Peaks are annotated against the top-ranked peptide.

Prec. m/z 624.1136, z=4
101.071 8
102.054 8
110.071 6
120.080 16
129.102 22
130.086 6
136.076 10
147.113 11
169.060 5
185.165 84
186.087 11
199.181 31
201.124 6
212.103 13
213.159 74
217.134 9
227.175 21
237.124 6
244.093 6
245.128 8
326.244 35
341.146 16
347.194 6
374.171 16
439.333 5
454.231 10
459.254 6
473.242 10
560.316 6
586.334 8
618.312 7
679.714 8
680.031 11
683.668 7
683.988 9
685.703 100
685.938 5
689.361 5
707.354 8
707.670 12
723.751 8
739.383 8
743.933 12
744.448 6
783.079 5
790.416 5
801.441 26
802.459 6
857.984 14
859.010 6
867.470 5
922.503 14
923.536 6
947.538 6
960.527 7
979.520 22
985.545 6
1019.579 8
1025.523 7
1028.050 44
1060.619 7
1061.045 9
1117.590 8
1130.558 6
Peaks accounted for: 147.113 -> y1 +K; 347.194 -> y3 +AE; 743.933 -> y13^2; 801.441 -> y14^2 +D; 857.984 -> y15^2 +I; 922.503 -> y16^2 +E; 979.520 -> y17^2 +N; 1028.050 -> y18^2 +P; 685.703 -> y18^3; 213.159 -> b2 +IV; 326.244 -> b3 +L; 129.102 -> y1-H2O; 130.086 -> y1-NH3; 586.334 -> y10-NH3^2; 185.165 -> a2; 199.181 -> int LL-CO; 212.103 -> int PN; 227.175 -> int LL; 244.093 -> int NE; 341.146 -> int PNE; 454.231 -> int LPNE; 101.071 -> imm Q; 102.054 -> imm E
Peptide matches:
1. IVLLPNEIDGLQKLEEKLTAEK (good, 90%)
Error: +6.1 ppm | Backbone bonds with an ion: 10 of 21 | Observed mass: 2492.425 Da

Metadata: Material from Homo sapiens was analysed. The technique used to fragment the peptides was HCD.